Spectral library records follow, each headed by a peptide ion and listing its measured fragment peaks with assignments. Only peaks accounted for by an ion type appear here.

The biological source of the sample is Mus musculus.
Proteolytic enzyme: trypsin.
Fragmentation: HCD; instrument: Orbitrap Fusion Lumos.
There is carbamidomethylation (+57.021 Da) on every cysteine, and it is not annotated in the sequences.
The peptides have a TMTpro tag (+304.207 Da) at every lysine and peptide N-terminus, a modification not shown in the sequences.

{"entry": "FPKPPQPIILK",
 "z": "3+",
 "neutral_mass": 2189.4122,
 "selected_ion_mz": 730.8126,
 "msms": [[120.081, 34, "imm F"], [305.215, 69, "intact tag"], [323.172, 13, "internal-PPQ"], [424.289, 35, "a1"], [451.320, 100, "y1"], [452.284, 86, "b1"], [491.323, 55, "b3^2"], [539.852, 11, "b4^2"], [564.404, 47, "y2"], [596.891, 13, "y8-17^2"], [605.398, 24, "y8^2"], [652.406, 55, "b6^2"], [677.491, 31, "y3"], [755.473, 27, "internal-KPPQ"], [852.524, 12, "internal-PKPPQ"], [870.074, 14, "y10^2"], [870.576, 16, "y10^2+i"], [887.628, 64, "y5"], [981.641, 34, "b3"], [1209.793, 32, "y8"]]}
Probability correct: 0.99

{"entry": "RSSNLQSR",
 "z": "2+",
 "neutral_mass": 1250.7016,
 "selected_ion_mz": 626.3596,
 "msms": [[112.087, 2, "imm R-17"], [175.119, 10, "y1"], [262.151, 2, "y2"], [461.317, 2, "b1"], [495.787, 5, "b6^2"], [503.293, 1, "y4"], [539.303, 2, "b7^2"], [600.314, 2, "y5-17"], [617.353, 17, "parent-18^2"], [617.845, 100, "parent-17^2"], [704.371, 2, "y6"], [732.397, 3, "b4-17"], [791.403, 5, "y7"], [845.479, 3, "b5-17"], [990.566, 2, "b6"]]}
Probability correct: 0.95

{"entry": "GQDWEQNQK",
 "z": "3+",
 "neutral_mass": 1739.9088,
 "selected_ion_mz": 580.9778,
 "msms": [[101.071, 6, "imm Q"], [102.055, 6, "imm E"], [159.092, 51, "imm W"], [243.109, 6, "internal-QN"], [274.119, 3, "internal-DW-28"], [281.680, 4, "y2-17^2"], [302.114, 3, "internal-DW"], [305.215, 15, "intact tag"], [362.236, 8, "b1"], [451.321, 50, "y1"], [462.300, 3, "a2"], [490.295, 17, "b2"], [561.372, 3, "y2-18"], [562.353, 11, "y2-17"], [588.296, 3, "b3-17"], [605.322, 100, "b3"], [676.396, 9, "y3-17"], [693.423, 19, "y3"], [763.405, 12, "a4"], [791.398, 33, "b4"], [804.456, 11, "y4-17"], [821.483, 5, "y4"], [892.450, 7, "a5"], [920.445, 25, "b5"], [933.500, 3, "y5-17"], [1048.502, 4, "b6"]]}
Probability correct: 0.99